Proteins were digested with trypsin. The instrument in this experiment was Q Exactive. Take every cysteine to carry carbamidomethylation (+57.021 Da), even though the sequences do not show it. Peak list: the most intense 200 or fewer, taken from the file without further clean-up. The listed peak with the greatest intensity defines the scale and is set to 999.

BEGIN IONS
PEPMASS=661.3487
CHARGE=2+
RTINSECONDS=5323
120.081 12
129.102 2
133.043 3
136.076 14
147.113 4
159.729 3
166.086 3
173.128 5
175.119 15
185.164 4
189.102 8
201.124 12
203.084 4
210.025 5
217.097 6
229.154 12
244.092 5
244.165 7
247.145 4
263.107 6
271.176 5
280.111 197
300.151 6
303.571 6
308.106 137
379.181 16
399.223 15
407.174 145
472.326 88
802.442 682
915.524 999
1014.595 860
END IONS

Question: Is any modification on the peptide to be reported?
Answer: No reportable modification.

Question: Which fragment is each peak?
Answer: 175.119 is y1 +R | 472.326 is y4 +LAI | 802.442 is y7 +SQD | 915.524 is y8 +L | 1014.595 is y9 +V | 308.106 is b2 +CF | 407.174 is b3 +V | 271.176 is y2-NH3 | 133.043 is a1 | 280.111 is a2 | 379.181 is a3 | 173.128 is internal-LS-CO | 201.124 is internal-LS | 244.092 is internal-QD | 247.145 is internal-FV | 120.081 is Imm-F

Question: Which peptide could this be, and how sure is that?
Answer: CFVLSQDLAIR - very strong, 99%

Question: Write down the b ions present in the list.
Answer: b2 and b3.

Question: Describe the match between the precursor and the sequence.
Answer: The calculated m/z is 661.3503, so the error is -2.4 ppm.

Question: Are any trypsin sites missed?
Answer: None.

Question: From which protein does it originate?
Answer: Integrin alpha-7 (ITGA7, Q13683), residues 163 to 173.